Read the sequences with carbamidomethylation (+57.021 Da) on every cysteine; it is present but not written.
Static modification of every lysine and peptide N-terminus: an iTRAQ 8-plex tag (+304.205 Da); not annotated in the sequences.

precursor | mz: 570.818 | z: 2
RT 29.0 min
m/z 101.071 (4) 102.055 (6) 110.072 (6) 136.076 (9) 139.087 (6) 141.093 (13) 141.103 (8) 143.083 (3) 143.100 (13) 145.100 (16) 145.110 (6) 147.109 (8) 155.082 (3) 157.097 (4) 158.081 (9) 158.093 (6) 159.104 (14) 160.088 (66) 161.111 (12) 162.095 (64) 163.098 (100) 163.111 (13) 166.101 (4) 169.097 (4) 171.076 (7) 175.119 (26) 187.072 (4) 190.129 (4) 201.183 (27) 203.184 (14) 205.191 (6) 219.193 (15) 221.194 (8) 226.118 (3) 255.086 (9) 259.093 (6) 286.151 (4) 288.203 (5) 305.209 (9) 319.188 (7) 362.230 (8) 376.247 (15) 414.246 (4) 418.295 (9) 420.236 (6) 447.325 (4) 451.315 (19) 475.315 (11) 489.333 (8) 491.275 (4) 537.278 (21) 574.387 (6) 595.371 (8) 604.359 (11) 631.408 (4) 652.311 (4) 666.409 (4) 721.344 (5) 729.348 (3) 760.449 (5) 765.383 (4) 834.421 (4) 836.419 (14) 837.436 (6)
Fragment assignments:
* 175.119 = y1
* 537.278 = y4
* 652.311 = y5
* 765.383 = y6
* 376.247 = b1
* 489.333 = b2
* 604.359 = b3
* 158.093 = y1-NH3
Assignment: ALDFNTR (85%)
Modifications: only the fixed ones; Intensity explained: 13%; Bonds covered: 4 of 6; Protein match: SHC-transforming protein 1 (SHC1, P29353); Organism: Homo sapiens

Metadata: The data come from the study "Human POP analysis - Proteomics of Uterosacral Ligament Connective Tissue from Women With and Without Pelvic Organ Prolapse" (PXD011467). The sample was taken from Homo sapiens. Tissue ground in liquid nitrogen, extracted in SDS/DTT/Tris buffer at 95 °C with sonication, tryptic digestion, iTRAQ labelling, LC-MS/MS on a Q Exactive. Experimental condition: material: uterosacral ligament connective tissue. Protein digestion was performed with trypsin. Data were collected on Q Exactive.